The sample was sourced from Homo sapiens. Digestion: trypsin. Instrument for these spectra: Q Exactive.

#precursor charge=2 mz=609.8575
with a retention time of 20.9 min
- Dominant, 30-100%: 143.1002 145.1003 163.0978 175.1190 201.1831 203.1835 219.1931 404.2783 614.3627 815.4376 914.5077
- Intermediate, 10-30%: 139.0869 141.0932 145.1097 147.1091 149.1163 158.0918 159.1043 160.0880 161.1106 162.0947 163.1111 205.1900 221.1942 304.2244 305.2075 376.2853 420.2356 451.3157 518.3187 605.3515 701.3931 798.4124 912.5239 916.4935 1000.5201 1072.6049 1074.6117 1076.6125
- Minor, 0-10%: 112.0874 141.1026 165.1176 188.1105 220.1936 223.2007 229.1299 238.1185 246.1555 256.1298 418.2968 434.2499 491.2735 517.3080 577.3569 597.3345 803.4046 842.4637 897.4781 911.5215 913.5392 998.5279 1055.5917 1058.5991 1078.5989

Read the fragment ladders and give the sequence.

Precursor m/z 609.8575, charge 2+, neutral mass 1217.700 Da.

Beginning at water plus a proton (19.018), read the y ions from the C-terminus:
y1 175.1190: +156.1012 = R
y2 246.1555: +71.0365 = A
y(n) 517.3080: +271.1525 = a gap of unknown composition
y(n) 614.3627: +97.0547 = P
y(n) 701.3931: +87.0304 = S
y(n) 815.4376: +114.0445 = N
The gap from the last y ion to the whole peptide (MH+) is 403.27, which corresponds to V with the terminal +304.21

b ladder from the N-terminus, baseline proton = 1.007:
b1 404.2783: +403.2710 = V with the terminal +304.21
b2 518.3187: +114.0404 = N
b3 605.3515: +87.0328 = S

Partial sequence: (+304.21)-VNSP(271.1525 Da)AR.

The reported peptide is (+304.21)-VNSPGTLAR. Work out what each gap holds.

The gap of 271.1525 is GTL, calculated 271.153.
Whole peptide: calculated 1217.703 Da, measured 1217.700.

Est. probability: 0.99
Ions assigned:
immonium R-NH3: 112.09
y1-NH3: 158.09
y1: 175.12
y2-NH3: 229.13
int(PGT-H2O): 238.12
y2: 246.16
int(PGT): 256.13
a1: 376.29
b1: 404.28
y5: 517.31
b2: 518.32
a3: 577.36
y6-NH3: 597.33
b3: 605.35
y6: 614.36
y7: 701.39
y8-NH3: 798.41
y8: 815.44
b6-H2O: 842.46